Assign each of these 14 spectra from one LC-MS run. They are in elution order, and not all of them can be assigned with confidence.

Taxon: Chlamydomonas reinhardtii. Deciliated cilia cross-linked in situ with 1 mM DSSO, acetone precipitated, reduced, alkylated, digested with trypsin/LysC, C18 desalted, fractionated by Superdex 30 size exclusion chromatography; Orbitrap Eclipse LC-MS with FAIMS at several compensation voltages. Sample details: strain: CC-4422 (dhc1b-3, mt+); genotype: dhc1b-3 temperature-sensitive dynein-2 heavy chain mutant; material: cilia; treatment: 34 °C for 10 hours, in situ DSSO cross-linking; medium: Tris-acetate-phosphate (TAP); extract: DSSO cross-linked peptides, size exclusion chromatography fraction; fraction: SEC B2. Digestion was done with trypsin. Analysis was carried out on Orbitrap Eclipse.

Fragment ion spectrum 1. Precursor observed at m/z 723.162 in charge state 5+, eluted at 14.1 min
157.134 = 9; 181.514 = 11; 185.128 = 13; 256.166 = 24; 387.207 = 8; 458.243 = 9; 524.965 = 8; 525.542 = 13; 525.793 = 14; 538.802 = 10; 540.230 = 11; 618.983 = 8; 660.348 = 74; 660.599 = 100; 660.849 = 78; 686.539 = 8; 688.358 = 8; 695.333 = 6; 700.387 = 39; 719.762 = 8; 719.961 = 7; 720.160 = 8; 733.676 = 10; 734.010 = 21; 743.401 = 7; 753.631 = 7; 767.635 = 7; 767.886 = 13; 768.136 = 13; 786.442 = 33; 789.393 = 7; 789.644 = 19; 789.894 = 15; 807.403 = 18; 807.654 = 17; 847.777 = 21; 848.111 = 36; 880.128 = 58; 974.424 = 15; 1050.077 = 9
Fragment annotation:
mz,ion
538.80,y(11)^2+
786.44,y(17)^2+
1050.08,y(23)^2+
700.39,y(23)^3+
743.40,y(24)^3+
847.78,y(27)^3+
880.13,y(28)^3+
185.13,b(2)
256.17,b(3)
387.21,b(4)
458.24,b(5)
974.42,b(10)
157.13,a(2)
719.76,p-17^5+
540.23,internal-PPSEE
719.96,p-17^5+ M+1
720.16,p-17^5+ M+2
848.11,y(27)^3+ M+1
Candidate: ALAMASGEDQPPSEEPSSAGKPAAAGKPAPARAPSPGR
Confidence in the match: highly likely

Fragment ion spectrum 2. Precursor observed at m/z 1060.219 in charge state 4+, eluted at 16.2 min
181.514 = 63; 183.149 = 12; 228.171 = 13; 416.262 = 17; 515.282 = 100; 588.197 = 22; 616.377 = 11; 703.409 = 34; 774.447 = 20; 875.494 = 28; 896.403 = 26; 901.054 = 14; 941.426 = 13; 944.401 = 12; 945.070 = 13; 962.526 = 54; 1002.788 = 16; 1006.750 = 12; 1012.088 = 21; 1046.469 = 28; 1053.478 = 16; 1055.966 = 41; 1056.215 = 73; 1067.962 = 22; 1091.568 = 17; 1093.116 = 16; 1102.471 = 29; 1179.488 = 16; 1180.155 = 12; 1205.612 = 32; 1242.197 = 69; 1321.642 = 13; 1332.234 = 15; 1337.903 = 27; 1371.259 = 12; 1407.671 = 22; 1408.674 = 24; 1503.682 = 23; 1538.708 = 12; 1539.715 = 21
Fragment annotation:
mz,ion
416.26,y(4)
616.38,y(6)
703.41,y(7)
774.45,y(8)
875.49,y(9)
962.53,y(10)
1091.57,y(11)
1205.61,y(12)
1407.67,y(14)
1538.71,y(15)
228.17,b(2)
515.28,b(5)
1102.47,b(10)
944.40,b(25)^3+
1055.97,p-17^4+
588.20,internal-PMDED
1056.22,p-17^4+ M+1
1408.67,y(14) M+1
1539.72,y(15) M+1
Candidate: KVTADPMDEDMPSPPARHEPMDHDMSDNESTASTVAVAR
Confidence in the match: highly likely

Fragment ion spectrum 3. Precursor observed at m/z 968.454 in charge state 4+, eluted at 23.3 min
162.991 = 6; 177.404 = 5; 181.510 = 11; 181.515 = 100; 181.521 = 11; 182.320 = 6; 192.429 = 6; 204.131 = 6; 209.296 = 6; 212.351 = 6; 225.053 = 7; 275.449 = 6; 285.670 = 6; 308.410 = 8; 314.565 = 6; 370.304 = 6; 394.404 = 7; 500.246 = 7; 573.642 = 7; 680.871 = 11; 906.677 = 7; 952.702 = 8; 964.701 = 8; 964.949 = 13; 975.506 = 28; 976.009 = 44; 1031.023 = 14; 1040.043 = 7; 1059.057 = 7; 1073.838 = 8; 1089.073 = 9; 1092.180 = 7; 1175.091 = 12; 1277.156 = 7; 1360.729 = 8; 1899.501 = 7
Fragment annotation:
mz,ion
1360.73,y(13)
680.87,y(13)^2+
975.51,y(18)^2+
1089.07,y(20)^2+
1175.09,y(22)^2+
500.25,b(5)
1031.02,y(19)-17^2+
976.01,y(18)^2+ M+1
Candidate: DKNAAGM(+15.99)ETDEVNMGDVQPDYTIPKDTSVTAELTAK
Confidence in the match: less likely
Not ruled out: DKNAAGMETDEVNM(+15.99)GDVQPDYTIPKDTSVTAELTAK [less likely]
Localization is not certain.

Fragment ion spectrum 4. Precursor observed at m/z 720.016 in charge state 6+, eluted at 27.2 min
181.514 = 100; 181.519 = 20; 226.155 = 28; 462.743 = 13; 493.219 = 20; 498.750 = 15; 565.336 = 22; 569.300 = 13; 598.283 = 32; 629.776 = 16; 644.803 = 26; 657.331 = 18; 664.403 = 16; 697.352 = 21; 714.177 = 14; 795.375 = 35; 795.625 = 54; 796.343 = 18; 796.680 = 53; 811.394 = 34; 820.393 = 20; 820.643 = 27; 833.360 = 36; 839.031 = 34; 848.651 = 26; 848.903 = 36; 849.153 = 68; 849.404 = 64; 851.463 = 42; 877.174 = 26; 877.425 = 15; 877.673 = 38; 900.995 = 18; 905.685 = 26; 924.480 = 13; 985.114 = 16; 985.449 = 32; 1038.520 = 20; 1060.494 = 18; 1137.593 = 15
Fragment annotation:
mz,ion
493.22,y(5)
498.75,y(9)^2+
644.80,y(11)^2+
796.34,y(22)^3+
839.03,y(23)^3+
985.11,y(27)^3+
226.16,b(2)
598.28,b(6)
697.35,b(7)
811.39,b(8)
924.48,b(9)
462.74,b(9)^2+
1038.52,b(10)
1137.59,b(11)
569.30,b(11)^2+
851.46,b(16)^2+
901.00,b(17)^2+
657.33,y(7)-64
565.34,internal-PKPEL
664.40,internal-PKPELV
985.45,y(27)^3+ M+1
Candidate: KPDAGEVNLNVPKPELVQGMGAHMAANEEYEKFVEGGM(+15.99)GR
Confidence in the match: highly likely

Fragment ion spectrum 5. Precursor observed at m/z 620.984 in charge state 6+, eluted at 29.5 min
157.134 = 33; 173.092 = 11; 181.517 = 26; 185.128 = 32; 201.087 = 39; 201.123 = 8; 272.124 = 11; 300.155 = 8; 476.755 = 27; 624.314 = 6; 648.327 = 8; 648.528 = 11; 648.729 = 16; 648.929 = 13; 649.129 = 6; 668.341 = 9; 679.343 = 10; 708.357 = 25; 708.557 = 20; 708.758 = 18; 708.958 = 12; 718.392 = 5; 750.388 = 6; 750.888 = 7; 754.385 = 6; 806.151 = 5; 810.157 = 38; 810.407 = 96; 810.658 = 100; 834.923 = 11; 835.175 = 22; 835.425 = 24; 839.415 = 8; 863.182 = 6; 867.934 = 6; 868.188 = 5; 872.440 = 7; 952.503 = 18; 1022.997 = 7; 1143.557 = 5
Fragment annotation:
mz,ion
718.39,y(6)
952.50,y(8)
476.76,y(8)^2+
750.39,y(13)^2+
679.34,y(17)^3+
185.13,b(2)
708.36,b(19)^3+
872.44,y(15)-18^2+
157.13,a(2)
272.12,internal-AAE
300.16,internal-AEV
624.31,internal-PEFHL
750.89,y(13)^2+ M+1
Candidate: LAAEVPEFHLVLGGHDHHYVSAFIEPHNNLMVK
Confidence in the match: about even

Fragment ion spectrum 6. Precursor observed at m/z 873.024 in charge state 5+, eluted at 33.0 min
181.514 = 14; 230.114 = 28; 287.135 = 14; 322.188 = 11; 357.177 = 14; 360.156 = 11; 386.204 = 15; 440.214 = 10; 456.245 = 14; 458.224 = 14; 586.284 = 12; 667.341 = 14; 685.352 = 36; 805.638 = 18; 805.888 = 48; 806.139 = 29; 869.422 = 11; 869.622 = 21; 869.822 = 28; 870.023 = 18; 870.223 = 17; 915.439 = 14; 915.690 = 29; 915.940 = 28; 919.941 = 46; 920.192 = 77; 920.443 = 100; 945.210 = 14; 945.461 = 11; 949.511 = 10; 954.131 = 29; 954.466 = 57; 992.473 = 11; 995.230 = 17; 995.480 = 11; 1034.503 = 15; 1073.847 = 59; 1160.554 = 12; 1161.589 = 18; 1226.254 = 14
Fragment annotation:
mz,ion
322.19,y(2)
949.51,y(8)
1161.59,y(10)
954.13,y(25)^3+
992.47,y(26)^3+
1073.85,y(28)^3+
1226.25,y(33)^3+
230.11,b(2)
287.14,b(3)
386.20,b(4)
586.28,b(6)
685.35,b(7)
667.34,b(7)-18
869.42,p-18^5+
869.62,p-17^5+
357.18,internal-GVEA
360.16,internal-PFD
440.21,internal-DPNI
458.22,internal-PTTGT
869.82,p-17^5+ M+1
870.02,p-17^5+ M+2
870.22,p-17^5+ M+3
954.47,y(25)^3+ M+1
Candidate: TQGVEAVPTTGTPFDPNIHDAIMREPSNSHPDGTVLQEFR
Confidence in the match: highly likely

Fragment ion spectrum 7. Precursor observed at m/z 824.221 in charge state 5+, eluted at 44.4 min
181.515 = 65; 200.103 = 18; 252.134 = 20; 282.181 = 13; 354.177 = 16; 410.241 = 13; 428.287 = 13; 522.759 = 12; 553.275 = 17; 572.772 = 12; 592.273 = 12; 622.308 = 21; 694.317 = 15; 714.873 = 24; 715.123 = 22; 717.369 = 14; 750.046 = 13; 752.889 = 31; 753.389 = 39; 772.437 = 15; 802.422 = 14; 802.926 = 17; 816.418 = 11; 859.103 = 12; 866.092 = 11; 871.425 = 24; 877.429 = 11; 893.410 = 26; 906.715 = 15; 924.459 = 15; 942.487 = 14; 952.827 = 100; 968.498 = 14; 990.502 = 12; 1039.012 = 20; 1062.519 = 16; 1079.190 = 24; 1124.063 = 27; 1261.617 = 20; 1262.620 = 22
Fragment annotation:
mz,ion
968.50,y(8)
717.37,y(13)^2+
752.89,y(14)^2+
802.42,y(15)^2+
924.46,y(17)^2+
1039.01,y(19)^2+
1124.06,y(21)^2+
816.42,y(23)^3+
859.10,y(24)^3+
952.83,y(27)^3+
200.10,b(2)
553.28,b(5)
893.41,b(9)
1261.62,b(13)
282.18,internal-PLA
354.18,internal-QPQ
410.24,internal-PLAQ
753.39,y(14)^2+ M+1
802.93,y(15)^2+ M+1
1262.62,b(13) M+1
Candidate: AQPQQPDGAPATVPLAQSLGLTQDEVAGALSHPM(+15.99)VHELAR
Confidence in the match: highly likely

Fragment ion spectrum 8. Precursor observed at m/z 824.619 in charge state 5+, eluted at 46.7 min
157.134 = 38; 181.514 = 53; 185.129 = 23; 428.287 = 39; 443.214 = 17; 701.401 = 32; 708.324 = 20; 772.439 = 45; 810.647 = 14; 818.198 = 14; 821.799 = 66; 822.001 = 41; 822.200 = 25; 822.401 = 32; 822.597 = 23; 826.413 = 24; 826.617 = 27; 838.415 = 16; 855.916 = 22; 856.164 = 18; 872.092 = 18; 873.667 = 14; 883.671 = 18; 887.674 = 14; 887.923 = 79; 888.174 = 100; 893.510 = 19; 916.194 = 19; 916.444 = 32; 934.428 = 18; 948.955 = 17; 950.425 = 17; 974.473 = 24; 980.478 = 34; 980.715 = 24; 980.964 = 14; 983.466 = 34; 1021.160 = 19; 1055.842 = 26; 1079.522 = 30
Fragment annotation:
mz,ion
428.29,y(4)
701.40,y(6)
772.44,y(7)
Candidate: AAM(+15.99)KEEDLEAVVANTHALKELQETPDSPEALAC(+57.02)IPALK
Confidence in the match: about even

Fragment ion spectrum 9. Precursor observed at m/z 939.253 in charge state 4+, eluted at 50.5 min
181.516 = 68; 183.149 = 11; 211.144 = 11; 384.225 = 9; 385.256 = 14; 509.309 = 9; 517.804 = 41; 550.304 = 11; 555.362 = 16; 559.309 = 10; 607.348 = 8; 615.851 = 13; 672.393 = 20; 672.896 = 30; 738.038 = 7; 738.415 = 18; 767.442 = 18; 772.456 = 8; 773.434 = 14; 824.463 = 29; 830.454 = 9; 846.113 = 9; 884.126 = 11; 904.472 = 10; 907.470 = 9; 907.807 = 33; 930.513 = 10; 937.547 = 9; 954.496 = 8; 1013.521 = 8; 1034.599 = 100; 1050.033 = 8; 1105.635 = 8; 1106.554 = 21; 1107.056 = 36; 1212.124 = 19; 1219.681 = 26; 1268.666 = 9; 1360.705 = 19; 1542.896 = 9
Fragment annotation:
mz,ion
385.26,y(3)
555.36,y(5)
767.44,y(7)
384.23,y(7)^2+
824.46,y(8)
937.55,y(9)
1034.60,y(10)
517.80,y(10)^2+
1105.64,y(11)
1219.68,y(12)
1542.90,y(15)
559.31,b(10)^2+
615.85,b(11)^2+
672.39,b(12)^2+
773.43,b(14)^2+
830.45,b(15)^2+
1106.55,b(19)^2+
738.04,b(19)^3+
1360.71,b(24)^2+
907.47,b(24)^3+
550.30,b(10)-18^2+
183.15,internal-PL-28
211.14,internal-PL
509.31,internal-PLLNA
672.90,b(12)^2+ M+1
1107.06,b(19)^2+ M+1
Candidate: LHNRPTISPTILMANM(+15.99)YQNPLLNAPLGPDGLPIR
Confidence in the match: highly likely

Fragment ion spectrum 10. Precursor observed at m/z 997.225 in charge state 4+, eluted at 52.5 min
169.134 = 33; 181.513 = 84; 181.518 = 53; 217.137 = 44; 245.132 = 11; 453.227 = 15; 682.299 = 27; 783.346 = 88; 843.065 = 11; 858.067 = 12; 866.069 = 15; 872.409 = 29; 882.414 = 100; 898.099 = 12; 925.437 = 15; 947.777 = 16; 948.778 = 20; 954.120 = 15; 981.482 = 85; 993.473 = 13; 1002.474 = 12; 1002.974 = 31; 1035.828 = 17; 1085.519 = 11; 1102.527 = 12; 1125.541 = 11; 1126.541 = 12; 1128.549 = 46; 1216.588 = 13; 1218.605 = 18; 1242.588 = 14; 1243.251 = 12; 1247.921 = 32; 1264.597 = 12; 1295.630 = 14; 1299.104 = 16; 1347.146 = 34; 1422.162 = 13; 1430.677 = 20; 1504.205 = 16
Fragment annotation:
mz,ion
453.23,y(3)
682.30,y(5)
783.35,y(6)
882.41,y(7)
981.48,y(8)
1128.55,y(9)
1247.92,y(32)^3+
245.13,b(2)
1002.47,b(17)^2+
993.47,b(17)-18^2+
217.14,a(2)
Candidate: LMPEGENM(+15.99)PLKFSQTFHLMPTPNNSFVVTNDMFR
Confidence in the match: about even
Not ruled out: LMPEGENMPLKFSQTFHLM(+15.99)PTPNNSFVVTNDMFR [less likely]
Localization is not certain.

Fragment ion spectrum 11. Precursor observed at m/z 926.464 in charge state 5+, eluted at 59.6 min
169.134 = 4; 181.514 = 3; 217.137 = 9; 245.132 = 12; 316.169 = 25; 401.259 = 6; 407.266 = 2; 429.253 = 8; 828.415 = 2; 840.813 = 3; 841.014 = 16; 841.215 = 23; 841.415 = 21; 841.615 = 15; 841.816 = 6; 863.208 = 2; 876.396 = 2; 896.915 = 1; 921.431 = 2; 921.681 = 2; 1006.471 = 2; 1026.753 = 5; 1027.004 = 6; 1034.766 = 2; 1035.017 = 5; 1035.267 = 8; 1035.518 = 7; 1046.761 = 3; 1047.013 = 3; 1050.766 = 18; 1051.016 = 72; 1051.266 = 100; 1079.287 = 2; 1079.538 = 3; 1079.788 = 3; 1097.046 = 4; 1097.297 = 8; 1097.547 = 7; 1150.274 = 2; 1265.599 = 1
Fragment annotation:
mz,ion
407.27,y(3)
245.13,b(2)
316.17,b(3)
429.25,b(4)
217.14,a(2)
401.26,a(4)
Candidate: IMALPPVGQEVGENENTREDIFKEIDLLC(+57.02)GM(+15.99)NHENVIFLK
Confidence in the match: about even

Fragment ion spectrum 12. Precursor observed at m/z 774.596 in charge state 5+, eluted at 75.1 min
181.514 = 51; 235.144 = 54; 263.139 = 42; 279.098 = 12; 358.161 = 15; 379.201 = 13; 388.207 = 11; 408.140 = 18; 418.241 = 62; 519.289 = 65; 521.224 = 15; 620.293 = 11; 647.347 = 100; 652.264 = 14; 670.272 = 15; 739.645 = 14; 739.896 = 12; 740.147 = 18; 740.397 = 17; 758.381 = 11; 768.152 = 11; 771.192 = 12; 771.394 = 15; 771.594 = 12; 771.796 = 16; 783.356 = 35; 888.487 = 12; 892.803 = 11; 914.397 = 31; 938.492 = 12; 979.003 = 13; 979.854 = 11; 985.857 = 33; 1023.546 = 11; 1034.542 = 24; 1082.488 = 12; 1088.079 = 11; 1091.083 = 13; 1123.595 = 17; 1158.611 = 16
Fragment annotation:
mz,ion
418.24,y(4)
519.29,y(5)
647.35,y(6)
388.21,y(7)^2+
888.49,y(8)
938.49,y(18)^2+
1023.55,y(20)^2+
1158.61,y(23)^2+
985.86,y(29)^3+
263.14,b(2)
670.27,b(5)
783.36,b(6)
914.40,b(7)
1082.49,b(9)
758.38,y(7)-17
379.20,y(7)-18^2+
652.26,b(5)-18
235.14,a(2)
771.19,p-17^5+
279.10,internal-YD
358.16,internal-DEL
408.14,internal-YDE
521.22,internal-YDEL
771.39,p-17^5+ M+1
771.59,p-17^5+ M+2
771.80,p-17^5+ M+3
Candidate: YVYDELMPAIMNLAAQAVTQHVHGSGALLQQTGSVR
Confidence in the match: highly likely

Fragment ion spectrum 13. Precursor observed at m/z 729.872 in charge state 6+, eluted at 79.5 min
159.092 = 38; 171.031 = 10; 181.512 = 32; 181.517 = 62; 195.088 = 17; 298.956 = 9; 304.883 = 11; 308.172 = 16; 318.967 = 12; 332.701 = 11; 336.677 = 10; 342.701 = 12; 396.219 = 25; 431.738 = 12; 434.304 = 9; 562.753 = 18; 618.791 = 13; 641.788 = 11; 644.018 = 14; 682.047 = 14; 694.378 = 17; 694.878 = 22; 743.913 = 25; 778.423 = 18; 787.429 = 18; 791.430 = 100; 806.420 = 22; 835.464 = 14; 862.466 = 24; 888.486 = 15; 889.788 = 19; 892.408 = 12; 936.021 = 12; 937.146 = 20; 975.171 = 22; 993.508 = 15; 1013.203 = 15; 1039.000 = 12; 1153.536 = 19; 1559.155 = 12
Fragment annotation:
mz,ion
694.38,y(6)
791.43,y(7)
396.22,y(7)^2+
862.47,y(8)
431.74,y(8)^2+
993.51,y(9)
1153.54,y(10)
195.09,b(2)
308.17,b(3)
743.91,b(15)^2+
787.43,b(16)^2+
937.15,b(27)^3+
778.42,b(16)-18^2+
159.09,imm(W)
Candidate: GHLYSGVAPLHAALVSLNQLC(+57.02)AHVGDQLLWC(+57.02)MAPLSEAFK
Confidence in the match: highly likely

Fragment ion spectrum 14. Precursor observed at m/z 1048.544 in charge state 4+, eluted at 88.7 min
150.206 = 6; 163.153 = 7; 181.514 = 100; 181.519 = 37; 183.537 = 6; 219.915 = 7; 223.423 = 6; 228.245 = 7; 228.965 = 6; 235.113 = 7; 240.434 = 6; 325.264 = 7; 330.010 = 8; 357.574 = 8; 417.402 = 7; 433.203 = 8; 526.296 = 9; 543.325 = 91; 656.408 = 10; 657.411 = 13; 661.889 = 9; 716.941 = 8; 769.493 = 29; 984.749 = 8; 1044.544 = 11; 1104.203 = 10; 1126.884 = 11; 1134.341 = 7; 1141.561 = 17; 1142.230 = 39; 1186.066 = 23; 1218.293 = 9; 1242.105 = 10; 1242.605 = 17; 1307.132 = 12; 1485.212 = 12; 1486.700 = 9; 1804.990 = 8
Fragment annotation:
mz,ion
543.33,y(5)
656.41,y(6)
769.49,y(7)
1242.11,b(23)^2+
1141.56,b(31)^3+
526.30,y(5)-17
1242.61,b(23)^2+ M+1
Candidate: DKSFSINAGGDELTDAQHIQELIEQIDLNNILIPIGTR
Confidence in the match: about even